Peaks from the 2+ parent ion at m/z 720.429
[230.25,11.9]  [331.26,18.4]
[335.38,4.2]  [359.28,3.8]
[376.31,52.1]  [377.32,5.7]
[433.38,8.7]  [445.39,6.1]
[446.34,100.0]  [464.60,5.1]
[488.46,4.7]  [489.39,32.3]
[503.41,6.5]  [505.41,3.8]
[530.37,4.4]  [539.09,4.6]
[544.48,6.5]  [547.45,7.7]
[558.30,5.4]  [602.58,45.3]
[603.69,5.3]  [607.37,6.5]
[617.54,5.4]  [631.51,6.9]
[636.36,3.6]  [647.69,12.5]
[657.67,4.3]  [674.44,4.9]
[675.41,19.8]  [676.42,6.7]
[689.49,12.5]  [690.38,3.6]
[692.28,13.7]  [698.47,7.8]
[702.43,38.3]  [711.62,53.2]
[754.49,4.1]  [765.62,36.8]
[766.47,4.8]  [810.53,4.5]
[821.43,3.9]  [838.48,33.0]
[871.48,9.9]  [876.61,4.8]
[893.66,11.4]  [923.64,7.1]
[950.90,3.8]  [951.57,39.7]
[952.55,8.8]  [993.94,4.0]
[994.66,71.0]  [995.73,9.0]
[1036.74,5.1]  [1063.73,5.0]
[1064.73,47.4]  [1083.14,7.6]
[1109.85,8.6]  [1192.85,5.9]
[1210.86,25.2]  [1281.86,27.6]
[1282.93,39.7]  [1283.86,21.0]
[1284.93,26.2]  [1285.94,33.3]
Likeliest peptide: [TMT6plex]-TDTQYLLK[TMT6plex]
Estimated confidence: 99%
Elemental formula: C60[13C]8H112N12[15N]2O19; Calculated mass: 1438.8437 Da; Share of listed intensity explained: 62%; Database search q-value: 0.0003
Peak annotations:
[230.25,11.9][?]  [331.26,18.4][b1]
[335.38,4.2][?]  [359.28,3.8][y1-NH3]
[376.31,52.1][y1]  [377.32,5.7][y1 M+1]
[433.38,8.7][?]  [445.39,6.1][?]
[446.34,100.0][b2]  [464.60,5.1][?]
[488.46,4.7][?]  [489.39,32.3][y2]
[503.41,6.5][?]  [505.41,3.8][?]
[530.37,4.4][b3-NH3]  [539.09,4.6][?]
[544.48,6.5][?]  [547.45,7.7][b3]
[558.30,5.4][?]  [602.58,45.3][y3]
[603.69,5.3][y3 M+1]  [607.37,6.5][?]
[617.54,5.4][?]  [631.51,6.9][?]
[636.36,3.6][?]  [647.69,12.5][?]
[657.67,4.3][?]  [674.44,4.9][?]
[675.41,19.8][b4]  [676.42,6.7][b4 M+1]
[689.49,12.5][?]  [690.38,3.6][?]
[692.28,13.7][?]  [698.47,7.8][?]
[702.43,38.3][?]  [711.62,53.2][precursor-H2O²⁺]
[754.49,4.1][?]  [765.62,36.8][y4]
[766.47,4.8][y4 M+1]  [810.53,4.5][a5]
[821.43,3.9][b5-NH3]  [838.48,33.0][b5]
[871.48,9.9][?]  [876.61,4.8][y5-NH3]
[893.66,11.4][y5]  [923.64,7.1][a6]
[950.90,3.8][?]  [951.57,39.7][b6]
[952.55,8.8][b6 M+1]  [993.94,4.0][?]
[994.66,71.0][y6]  [995.73,9.0][y6 M+1]
[1036.74,5.1][a7]  [1063.73,5.0][?]
[1064.73,47.4][b7]  [1083.14,7.6][?]
[1109.85,8.6][y7]  [1192.85,5.9][?]
[1210.86,25.2][?]  [1281.86,27.6][?]
[1282.93,39.7][?]  [1283.86,21.0][?]
[1284.93,26.2][?]  [1285.94,33.3][?]

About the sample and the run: Species of origin: Mus musculus. Conditions of this sample: strain: Diversity Outbred; material: heart; mixed in run: 10 mice of ages 6, 12 and 18 months, both sexes. The protein sample was treated with trypsin for digestion. Peptides were fragmented with CID and the spectra were recorded on Orbitrap Fusion. Fragment tolerance: 0.5 m/z.